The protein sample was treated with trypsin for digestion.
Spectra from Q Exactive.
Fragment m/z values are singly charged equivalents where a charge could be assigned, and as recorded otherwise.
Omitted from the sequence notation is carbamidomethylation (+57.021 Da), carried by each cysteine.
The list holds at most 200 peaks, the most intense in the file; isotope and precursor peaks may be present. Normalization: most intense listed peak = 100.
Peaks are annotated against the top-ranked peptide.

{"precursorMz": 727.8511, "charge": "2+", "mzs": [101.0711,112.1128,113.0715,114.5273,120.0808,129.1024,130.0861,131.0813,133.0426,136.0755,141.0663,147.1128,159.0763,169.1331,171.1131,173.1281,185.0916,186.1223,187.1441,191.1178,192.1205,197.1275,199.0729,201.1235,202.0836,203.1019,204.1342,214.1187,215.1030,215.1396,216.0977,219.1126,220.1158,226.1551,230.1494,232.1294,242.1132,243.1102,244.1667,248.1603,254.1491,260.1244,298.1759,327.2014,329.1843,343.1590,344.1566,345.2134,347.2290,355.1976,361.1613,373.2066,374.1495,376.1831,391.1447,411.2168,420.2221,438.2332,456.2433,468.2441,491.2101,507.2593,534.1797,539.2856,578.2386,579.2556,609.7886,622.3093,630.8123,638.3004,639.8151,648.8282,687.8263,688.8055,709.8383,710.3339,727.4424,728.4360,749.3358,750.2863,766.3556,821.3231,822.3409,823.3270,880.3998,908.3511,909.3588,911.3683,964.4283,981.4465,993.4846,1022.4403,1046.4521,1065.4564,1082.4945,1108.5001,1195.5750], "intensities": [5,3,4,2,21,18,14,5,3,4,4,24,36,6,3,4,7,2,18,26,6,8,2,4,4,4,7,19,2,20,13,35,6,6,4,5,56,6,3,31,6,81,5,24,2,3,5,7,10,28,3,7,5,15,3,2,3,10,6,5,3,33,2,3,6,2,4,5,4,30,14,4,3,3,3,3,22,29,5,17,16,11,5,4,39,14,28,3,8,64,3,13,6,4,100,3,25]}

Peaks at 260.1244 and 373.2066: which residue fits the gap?
Observed 113.0822, residue mass 113.0841, matched to leucine or isoleucine (L/I).

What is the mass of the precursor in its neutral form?
Subtract 1.00728 from the m/z and multiply the result by 2: 1453.688 Da.

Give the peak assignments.
147.1128: y1 +K
248.1603: y2 +T
347.2290: y3 +V
507.2593: y4 +C
638.3004: y5 +M
766.3556: y6 +Q
880.3998: y7 +N
981.4465: y8 +T
1082.4945: y9 +T
1195.5750: y10 +L
159.0763: b2 +TG
260.1244: b3 +T
373.2066: b4 +L
129.1024: y1-H2O
130.0861: y1-NH3
230.1494: y2-H2O
749.3358: y6-NH3
964.4283: y8-NH3
639.8151: y11-H2O++
141.0663: b2-H2O
242.1132: b3-H2O
355.1976: b4-H2O
456.2433: b5-H2O
131.0813: a2
232.1294: a3
345.2134: a4
173.1281: internal-VT-CO
185.0916: internal-TT-H2O
187.1441: internal-TL-CO
197.1275: internal-TL-H2O
201.1235: internal-VT
203.1019: internal-TT
215.1396: internal-TL
216.0977: internal-TN
243.1102: internal-NQ
344.1566: internal-TNQ
374.1495: internal-NQM
391.1447: internal-MCV
534.1797: internal-NQMC
101.0711: imm. Q
133.0426: imm. C(cam)

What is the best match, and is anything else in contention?
TGTLTTNQMCVTK
Confidence: 99%

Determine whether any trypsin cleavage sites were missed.
No missed cleavages.

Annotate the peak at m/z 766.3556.
The signal at m/z 766.3556 is annotated y6: the last 6 residues (QMCVTK), charge 1+.

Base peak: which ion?
Ion: y9. m/z: 1082.4945. Corresponds to the last 9 residues (TTNQMCVTK), charge 1+.